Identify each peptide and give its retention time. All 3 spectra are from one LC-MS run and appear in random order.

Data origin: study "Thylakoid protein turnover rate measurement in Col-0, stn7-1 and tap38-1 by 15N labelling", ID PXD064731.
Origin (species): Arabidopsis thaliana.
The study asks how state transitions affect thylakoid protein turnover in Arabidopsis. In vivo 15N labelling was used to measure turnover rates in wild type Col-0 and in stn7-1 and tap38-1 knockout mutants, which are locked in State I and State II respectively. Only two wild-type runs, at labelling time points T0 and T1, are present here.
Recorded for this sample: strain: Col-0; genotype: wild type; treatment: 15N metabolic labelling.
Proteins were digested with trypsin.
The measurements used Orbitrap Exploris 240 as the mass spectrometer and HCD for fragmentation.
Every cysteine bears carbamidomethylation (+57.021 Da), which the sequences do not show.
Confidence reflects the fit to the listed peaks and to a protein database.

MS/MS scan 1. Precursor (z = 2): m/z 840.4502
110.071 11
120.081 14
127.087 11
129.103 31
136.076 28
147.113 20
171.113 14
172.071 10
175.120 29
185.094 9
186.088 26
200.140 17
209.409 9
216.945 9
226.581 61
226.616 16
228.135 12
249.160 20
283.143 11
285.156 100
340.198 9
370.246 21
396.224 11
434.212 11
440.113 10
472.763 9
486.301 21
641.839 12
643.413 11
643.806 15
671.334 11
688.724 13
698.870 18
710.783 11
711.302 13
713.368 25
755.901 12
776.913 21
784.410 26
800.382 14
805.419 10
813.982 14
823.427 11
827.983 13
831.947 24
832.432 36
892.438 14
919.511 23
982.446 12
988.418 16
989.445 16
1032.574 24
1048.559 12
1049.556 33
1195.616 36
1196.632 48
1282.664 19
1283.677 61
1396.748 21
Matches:
1) IGNLSFQ[Deamidated]NYRPNKK	almost certain
Explained peaks:
110.071 11 none
120.081 14 imm. F
127.087 11 none
129.103 31 y1-H2O+
136.076 28 imm. Y
147.113 20 y1+
171.113 14 b2+
172.071 10 none
175.120 29 none
185.094 9 none
186.088 26 none
200.140 17 none
209.409 9 none
216.945 9 none
226.581 61 none
226.616 16 none
228.135 12 none
249.160 20 none
283.143 11 none
285.156 100 b3+
340.198 9 internal-PNK
370.246 21 none
396.224 11 none
434.212 11 none
440.113 10 none
472.763 9 none
486.301 21 y4+
641.839 12 y10++
643.413 11 none
643.806 15 none
671.334 11 none
688.724 13 none
698.870 18 none
710.783 11 none
711.302 13 none
713.368 25 none
755.901 12 none
776.913 21 none
784.410 26 none
800.382 14 none
805.419 10 none
813.982 14 none
823.427 11 none
827.983 13 none
831.947 24 precursor-NH3++
832.432 36 none
892.438 14 none
919.511 23 y7+
982.446 12 none
988.418 16 none
989.445 16 none
1032.574 24 none
1048.559 12 y8+
1049.556 33 none
1195.616 36 y9+
1196.632 48 none
1282.664 19 y10+
1283.677 61 none
1396.748 21 none
Retention time: 24.5 min

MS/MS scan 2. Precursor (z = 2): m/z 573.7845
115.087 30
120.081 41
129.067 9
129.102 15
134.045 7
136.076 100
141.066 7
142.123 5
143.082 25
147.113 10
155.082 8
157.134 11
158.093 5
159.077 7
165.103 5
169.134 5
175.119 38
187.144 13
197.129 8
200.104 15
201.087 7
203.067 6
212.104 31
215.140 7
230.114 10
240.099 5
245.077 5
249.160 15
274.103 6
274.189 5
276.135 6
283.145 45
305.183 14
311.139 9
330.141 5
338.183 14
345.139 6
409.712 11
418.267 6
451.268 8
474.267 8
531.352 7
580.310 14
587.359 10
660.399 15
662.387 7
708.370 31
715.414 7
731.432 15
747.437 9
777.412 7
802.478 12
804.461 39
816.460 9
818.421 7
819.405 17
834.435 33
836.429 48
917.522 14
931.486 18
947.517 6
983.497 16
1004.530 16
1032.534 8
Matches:
1) YFQQEIYR	almost certain
Explained peaks:
115.087 30 none
120.081 41 imm. F
129.067 9 none
129.102 15 none
134.045 7 none
136.076 100 imm. Y
141.066 7 none
142.123 5 none
143.082 25 none
147.113 10 none
155.082 8 none
157.134 11 none
158.093 5 y1-NH3+
159.077 7 none
165.103 5 none
169.134 5 none
175.119 38 y1+
187.144 13 none
197.129 8 none
200.104 15 none
201.087 7 none
203.067 6 none
212.104 31 none
215.140 7 none
230.114 10 none
240.099 5 none
245.077 5 none
249.160 15 none
274.103 6 none
274.189 5 none
276.135 6 internal-FQ
283.145 45 a2+
305.183 14 none
311.139 9 b2+
330.141 5 none
338.183 14 y2+
345.139 6 none
409.712 11 y6-H2O++
418.267 6 none
451.268 8 y3+
474.267 8 none
531.352 7 none
580.310 14 y4+
587.359 10 none
660.399 15 none
662.387 7 none
708.370 31 y5+
715.414 7 none
731.432 15 none
747.437 9 none
777.412 7 none
802.478 12 none
804.461 39 none
816.460 9 none
818.421 7 y6-H2O+
819.405 17 y6-NH3+
834.435 33 none
836.429 48 y6+
917.522 14 none
931.486 18 none
947.517 6 none
983.497 16 y7+
1004.530 16 none
1032.534 8 none
Retention time: 28.3 min

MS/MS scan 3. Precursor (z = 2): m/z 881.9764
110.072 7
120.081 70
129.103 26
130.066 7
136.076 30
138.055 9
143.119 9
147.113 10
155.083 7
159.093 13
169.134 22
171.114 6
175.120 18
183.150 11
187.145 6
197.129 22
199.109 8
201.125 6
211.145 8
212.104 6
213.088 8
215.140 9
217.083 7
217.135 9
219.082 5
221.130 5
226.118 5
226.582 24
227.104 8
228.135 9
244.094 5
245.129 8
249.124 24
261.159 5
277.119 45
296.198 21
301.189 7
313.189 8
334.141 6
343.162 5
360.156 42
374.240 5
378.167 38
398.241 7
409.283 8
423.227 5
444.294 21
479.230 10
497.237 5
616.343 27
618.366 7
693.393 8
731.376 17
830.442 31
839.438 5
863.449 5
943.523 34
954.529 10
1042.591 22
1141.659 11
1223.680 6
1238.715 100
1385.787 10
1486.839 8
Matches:
1) FETFPVVLVDGDGIVR	almost certain
Explained peaks:
110.072 7 none
120.081 70 imm. F
129.103 26 none
130.066 7 none
136.076 30 none
138.055 9 none
143.119 9 internal-GI-CO
147.113 10 none
155.083 7 none
159.093 13 none
169.134 22 internal-PV-CO
171.114 6 internal-GI
175.120 18 y1+
183.150 11 none
187.145 6 none
197.129 22 internal-PV
199.109 8 none
201.125 6 none
211.145 8 none
212.104 6 none
213.088 8 none
215.140 9 none
217.083 7 none
217.135 9 internal-FP-CO
219.082 5 none
221.130 5 none
226.118 5 none
226.582 24 none
227.104 8 none
228.135 9 none
244.094 5 none
245.129 8 internal-FP
249.124 24 a2+
261.159 5 none
277.119 45 b2+
296.198 21 internal-PVV
301.189 7 none
313.189 8 none
334.141 6 none
343.162 5 internal-GDGI
360.156 42 b3-H2O+
374.240 5 none
378.167 38 b3+
398.241 7 none
409.283 8 internal-PVVL
423.227 5 none
444.294 21 y4+
479.230 10 none
497.237 5 none
616.343 27 y6+
618.366 7 none
693.393 8 y13++
731.376 17 y7+
830.442 31 y8+
839.438 5 none
863.449 5 none
943.523 34 y9+
954.529 10 none
1042.591 22 y10+
1141.659 11 y11+
1223.680 6 none
1238.715 100 y12+
1385.787 10 y13+
1486.839 8 y14+
Retention time: 75.7 min